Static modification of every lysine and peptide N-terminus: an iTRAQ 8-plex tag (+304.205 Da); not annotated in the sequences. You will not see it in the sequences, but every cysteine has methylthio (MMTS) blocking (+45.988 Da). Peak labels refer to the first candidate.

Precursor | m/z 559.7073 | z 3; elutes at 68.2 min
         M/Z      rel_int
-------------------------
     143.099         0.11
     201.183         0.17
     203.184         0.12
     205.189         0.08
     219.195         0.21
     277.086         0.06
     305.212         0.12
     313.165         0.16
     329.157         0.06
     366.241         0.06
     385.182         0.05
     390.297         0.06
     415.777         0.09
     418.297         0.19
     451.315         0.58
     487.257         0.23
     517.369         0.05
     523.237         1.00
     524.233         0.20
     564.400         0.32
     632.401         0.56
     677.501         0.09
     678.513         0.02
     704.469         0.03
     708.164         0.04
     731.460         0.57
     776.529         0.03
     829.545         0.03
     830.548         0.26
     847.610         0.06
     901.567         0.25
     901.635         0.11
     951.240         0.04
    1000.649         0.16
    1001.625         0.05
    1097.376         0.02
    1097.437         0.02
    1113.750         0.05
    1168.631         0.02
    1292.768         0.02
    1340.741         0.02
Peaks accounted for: y1 +K = 451.315, y2 +L = 564.400, b1 +L = 418.297, b2 +V = 517.369, b3 +D = 632.401, b4 +V = 731.460, b6 +VA = 901.567, b7 +V = 1000.649, a1 = 390.297, whole tag = 305.212
Leading candidate: LVDVVAVILK (0.99)
PTMs: only the fixed ones
Molecular formula: C65[13C]14H141N17[15N]2O19
Calculated monoisotopic mass: 1676.1062 Da
Mass error: -3.6 ppm
Share of listed intensity explained: 45%
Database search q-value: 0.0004
Protein match: Tubulin-specific chaperone D (TBCD, Q9BTW9)
Location: 437-446

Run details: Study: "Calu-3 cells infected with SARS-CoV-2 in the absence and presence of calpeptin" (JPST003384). In terms of species, the sample is from Homo sapiens. Digestion: trypsin. MS used: TripleTOF 5600.